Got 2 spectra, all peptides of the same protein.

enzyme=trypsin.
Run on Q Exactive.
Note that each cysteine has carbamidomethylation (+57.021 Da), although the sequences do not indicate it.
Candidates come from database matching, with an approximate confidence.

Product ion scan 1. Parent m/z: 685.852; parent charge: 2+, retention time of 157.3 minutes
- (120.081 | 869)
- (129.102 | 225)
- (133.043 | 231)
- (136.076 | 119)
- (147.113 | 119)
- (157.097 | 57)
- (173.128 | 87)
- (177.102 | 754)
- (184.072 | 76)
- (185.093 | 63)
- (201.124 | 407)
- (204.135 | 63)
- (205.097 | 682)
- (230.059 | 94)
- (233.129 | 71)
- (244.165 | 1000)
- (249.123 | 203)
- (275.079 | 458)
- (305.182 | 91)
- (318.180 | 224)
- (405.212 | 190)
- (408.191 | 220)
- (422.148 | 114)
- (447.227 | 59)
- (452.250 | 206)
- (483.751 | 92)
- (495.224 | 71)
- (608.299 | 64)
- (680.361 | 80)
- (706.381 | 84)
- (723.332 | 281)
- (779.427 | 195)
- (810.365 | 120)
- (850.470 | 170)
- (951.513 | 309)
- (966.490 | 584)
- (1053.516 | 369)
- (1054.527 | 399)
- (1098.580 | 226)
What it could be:
  GFISPYFISDPK | 99%
Assigned peaks:
mz,ion
244.165,y2
120.081,imm(F)
177.102,a2
205.097,b2
966.490,y8
201.124,int IS
1054.527,y9 M+1
1053.516,y9
723.332,int PYFISD
129.102,y1-H2O
318.180,b3
408.191,int PYF
405.212,b4
136.076,imm(Y)
147.113,y1
483.751,y8 2+
173.128,int IS-CO
706.381,y6
495.224,int SPYF
185.093,int SP
157.097,int SP-CO
Probably co-isolated: CNFTAVDIFTGK/2 at m/z 686.83, with y2 204.135, b2 275.079, y3 305.182, b3 422.148, y4 452.250, y6 680.361, y7 779.427, y8 850.470, y9 951.513, y10 1098.580

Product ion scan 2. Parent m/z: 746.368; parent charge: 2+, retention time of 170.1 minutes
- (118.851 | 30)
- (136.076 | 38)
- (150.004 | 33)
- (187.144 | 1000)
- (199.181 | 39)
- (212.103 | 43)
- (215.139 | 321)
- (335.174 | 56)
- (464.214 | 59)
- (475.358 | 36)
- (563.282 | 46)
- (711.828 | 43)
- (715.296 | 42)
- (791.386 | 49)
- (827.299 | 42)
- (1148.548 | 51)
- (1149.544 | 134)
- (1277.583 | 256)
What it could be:
  TIEDELEVVEGMK | 99%
Assigned peaks:
mz,ion
187.144,a2
215.139,b2
1277.583,y11
464.214,y4
335.174,y3
1148.548,y10
791.386,y7
563.282,y5

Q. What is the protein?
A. Mitochondrial chaperonin (HSP60, B5YLQ5, Thalassiosira pseudonana).

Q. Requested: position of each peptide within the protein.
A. TIEDELEVVEGMK (183-195), GFISPYFISDPK (199-210).

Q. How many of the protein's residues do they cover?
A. They cover 4% of the protein, 25 of its 557 residues.